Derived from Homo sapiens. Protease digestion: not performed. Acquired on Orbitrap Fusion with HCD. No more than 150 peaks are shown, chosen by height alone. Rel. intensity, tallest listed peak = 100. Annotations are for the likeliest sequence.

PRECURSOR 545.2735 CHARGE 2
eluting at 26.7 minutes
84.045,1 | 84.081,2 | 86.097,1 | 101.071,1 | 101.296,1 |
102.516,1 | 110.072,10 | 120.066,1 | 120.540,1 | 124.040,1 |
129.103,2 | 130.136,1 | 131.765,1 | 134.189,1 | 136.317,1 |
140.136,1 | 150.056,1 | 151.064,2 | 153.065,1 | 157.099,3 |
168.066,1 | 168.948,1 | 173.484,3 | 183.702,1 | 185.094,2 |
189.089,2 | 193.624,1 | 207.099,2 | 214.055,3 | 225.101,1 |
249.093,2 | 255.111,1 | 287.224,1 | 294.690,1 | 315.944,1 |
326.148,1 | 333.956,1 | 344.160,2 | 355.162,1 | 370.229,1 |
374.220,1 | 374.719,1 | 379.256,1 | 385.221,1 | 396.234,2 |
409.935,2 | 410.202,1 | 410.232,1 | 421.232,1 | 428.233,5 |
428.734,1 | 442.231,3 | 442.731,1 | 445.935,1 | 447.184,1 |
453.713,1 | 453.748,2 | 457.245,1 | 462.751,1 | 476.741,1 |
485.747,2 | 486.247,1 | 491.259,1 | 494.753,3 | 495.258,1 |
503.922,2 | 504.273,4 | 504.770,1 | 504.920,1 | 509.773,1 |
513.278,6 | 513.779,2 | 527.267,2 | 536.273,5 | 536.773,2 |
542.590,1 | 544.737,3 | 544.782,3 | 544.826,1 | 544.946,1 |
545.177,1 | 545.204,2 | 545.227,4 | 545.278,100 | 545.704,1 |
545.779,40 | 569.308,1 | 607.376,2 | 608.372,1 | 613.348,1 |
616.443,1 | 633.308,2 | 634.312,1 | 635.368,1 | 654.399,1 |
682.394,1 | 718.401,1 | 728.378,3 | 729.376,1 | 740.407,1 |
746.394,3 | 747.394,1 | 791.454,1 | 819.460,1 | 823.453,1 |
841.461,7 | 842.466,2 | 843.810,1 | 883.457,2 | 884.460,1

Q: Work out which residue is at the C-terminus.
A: T, threonine.

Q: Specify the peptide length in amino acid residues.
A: Residue count: 9.

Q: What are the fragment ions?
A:
- 120.066: y1
- 207.099: y2
- 344.160: y3
- 457.245: y4
- 613.348: y5
- 728.378: y6
- 841.461: y7
- 421.232: y7++
- 494.753: y8++
- 249.093: b2
- 633.308: b5
- 746.394: b6
- 883.457: b7
- 442.231: b7++
- 485.747: b8++
- 189.089: y2-H2O
- 326.148: y3-H2O
- 823.453: y7-H2O
- 462.751: y8-CH4SO++
- 185.094: b2-CH4SO
- 569.308: b5-CH4SO
- 682.394: b6-CH4SO
- 819.460: b7-CH4SO
- 476.741: b8-H2O++
- 718.401: a6
- 513.278: parent-CH4SO++
- 536.273: parent-H2O++
- 545.278: parent++
- 225.101: internal-HS
- 385.221: internal-LDR
- 86.097: immonium L/I
- 110.072: immonium H
- 442.731: b7++ 13C
- 486.247: b8++ 13C
- 495.258: y8++ 13C
- 513.779: parent-CH4SO++ 13C
- 536.773: parent-H2O++ 13C
- 545.779: parent++ 13C
- 634.312: b5 13C
- 729.376: y6 13C
- 747.394: b6 13C
- 842.466: y7 13C
- 884.460: b7 13C

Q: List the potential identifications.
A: {"TM(ox)LDRLHST": "confident"}

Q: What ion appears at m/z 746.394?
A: m/z 746.394 corresponds to b6, i.e. the first 6 residues (TMLDRL), charge 1+.

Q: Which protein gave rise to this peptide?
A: Triple functional domain protein (TRIO, O75962), residues 313 to 321.

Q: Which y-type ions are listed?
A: y1, y2, y3, y4, y5, y6, y7 and y8.